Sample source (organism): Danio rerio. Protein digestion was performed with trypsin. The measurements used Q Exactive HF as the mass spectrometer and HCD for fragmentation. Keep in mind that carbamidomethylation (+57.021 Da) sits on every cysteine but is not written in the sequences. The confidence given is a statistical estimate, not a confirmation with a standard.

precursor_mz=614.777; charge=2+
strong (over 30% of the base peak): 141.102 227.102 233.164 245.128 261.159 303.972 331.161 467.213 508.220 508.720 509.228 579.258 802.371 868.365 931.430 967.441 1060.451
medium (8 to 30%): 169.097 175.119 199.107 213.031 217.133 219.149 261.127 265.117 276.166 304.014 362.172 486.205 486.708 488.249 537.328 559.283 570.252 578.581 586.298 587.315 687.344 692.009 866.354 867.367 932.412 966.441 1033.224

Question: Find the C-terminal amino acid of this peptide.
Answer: Arginine, i.e. R.

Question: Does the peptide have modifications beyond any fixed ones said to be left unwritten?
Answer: Modifications to report: none.

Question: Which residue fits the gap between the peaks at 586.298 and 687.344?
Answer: Gap 101.046: threonine (T), residue mass 101.048.

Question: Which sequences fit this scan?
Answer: APEEDTFTYR (prob. 99%)

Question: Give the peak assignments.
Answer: 141.10 = a2, 169.10 = b2, 175.12 = y1, 570.25 = y9-H2O²⁺, 579.26 = y9²⁺, 586.30 = y4, 687.34 = y5, 802.37 = y6, 1060.45 = y8

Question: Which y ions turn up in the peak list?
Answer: y1, y4, y5, y6, y8 and y9.

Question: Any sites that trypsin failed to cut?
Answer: Zero missed sites.

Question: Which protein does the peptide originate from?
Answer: Synaptic vesicle membrane protein VAT-1 homolog (vat1, Q8JFV8), residues 63 to 72.

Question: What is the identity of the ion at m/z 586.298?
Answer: m/z 586.298: y4, the last 4 residues (FTYR), charge 1+.